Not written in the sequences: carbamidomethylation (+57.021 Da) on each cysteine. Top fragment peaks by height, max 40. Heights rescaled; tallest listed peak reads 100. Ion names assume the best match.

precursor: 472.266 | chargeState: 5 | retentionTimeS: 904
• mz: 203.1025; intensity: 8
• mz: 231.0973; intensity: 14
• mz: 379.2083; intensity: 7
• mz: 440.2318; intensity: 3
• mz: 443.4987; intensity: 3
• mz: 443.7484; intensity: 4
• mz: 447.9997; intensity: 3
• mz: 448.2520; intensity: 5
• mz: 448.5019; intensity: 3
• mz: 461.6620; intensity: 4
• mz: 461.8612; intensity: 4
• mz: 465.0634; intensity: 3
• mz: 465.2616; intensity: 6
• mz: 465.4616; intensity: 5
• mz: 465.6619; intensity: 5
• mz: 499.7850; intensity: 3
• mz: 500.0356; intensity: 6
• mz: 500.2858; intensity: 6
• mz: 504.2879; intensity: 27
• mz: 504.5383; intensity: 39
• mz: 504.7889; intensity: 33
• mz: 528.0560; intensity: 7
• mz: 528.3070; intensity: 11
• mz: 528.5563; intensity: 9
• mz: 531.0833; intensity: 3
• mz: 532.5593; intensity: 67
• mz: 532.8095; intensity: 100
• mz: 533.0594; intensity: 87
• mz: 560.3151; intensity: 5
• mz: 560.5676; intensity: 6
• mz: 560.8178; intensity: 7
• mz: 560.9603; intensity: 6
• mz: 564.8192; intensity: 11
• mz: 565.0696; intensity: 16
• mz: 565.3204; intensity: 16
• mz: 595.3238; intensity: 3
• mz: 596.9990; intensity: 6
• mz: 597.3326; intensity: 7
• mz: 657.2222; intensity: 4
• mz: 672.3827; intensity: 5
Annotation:
mz,ion
595.32,y10++
597.00,y16+++
231.10,b2
448.25,b9-NH3++
203.10,a2
597.33,y16+++ 13C
Peptide: TEIPKTGKGQKASRPVNKDRF [0.90]
Monoisotopic mass: 2356.2975 Da
Matched intensity: 8%
Bonds covered: 3 of 20
Protein match: Small nuclear ribonucleoprotein Sm D2 (CHLRE_10g453450v5, A8I074)
Measured neutral mass: 2356.294 Da
Order not fixed by the main ion series: T1-E2, I3-K5, T6-K11, A12-F21

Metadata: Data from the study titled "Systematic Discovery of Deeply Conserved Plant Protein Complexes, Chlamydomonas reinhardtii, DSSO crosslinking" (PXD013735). Origin (species): Chlamydomonas reinhardtii. Recorded for this sample: run type: fraction series; strain: UTEX 90; material: whole-cell native extract; treatment: DSSO crosslinking (0.5 mM, 1 hour); extract: size exclusion chromatography fraction of native extract; fraction: SEC fraction 19. The sample was digested using chymotrypsin. Spectra were acquired by CID fragmentation; the instrument was Orbitrap Fusion Lumos.